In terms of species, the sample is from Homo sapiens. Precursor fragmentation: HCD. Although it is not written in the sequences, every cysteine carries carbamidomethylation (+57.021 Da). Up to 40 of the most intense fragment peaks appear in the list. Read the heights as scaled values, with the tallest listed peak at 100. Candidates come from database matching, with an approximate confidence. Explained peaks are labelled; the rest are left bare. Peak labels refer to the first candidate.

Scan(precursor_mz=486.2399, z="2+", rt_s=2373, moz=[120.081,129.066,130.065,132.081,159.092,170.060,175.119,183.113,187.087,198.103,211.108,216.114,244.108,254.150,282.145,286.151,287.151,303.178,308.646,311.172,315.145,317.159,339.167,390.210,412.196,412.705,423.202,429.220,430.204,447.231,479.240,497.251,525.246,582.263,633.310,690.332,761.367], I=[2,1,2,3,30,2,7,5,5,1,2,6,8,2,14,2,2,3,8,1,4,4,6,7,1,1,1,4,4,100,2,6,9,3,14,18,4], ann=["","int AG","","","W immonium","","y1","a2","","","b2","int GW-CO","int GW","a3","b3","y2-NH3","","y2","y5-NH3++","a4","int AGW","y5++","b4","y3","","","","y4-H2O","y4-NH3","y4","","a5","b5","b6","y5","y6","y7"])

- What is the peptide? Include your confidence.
  #1 [Gln->pyro-Glu]-QVAGWGSQR | confident, 99%

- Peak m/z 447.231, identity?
  m/z 447.231, ion y4, the last 4 residues (GSQR), charge 1+.

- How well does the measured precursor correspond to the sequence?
  Error +3.3 ppm vs. calculated m/z 486.2383.

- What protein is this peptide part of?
  Azurocidin (AZU1, P20160), residues 150 to 158.

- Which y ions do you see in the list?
  y1, y2, y3, y4, y5, y6 and y7.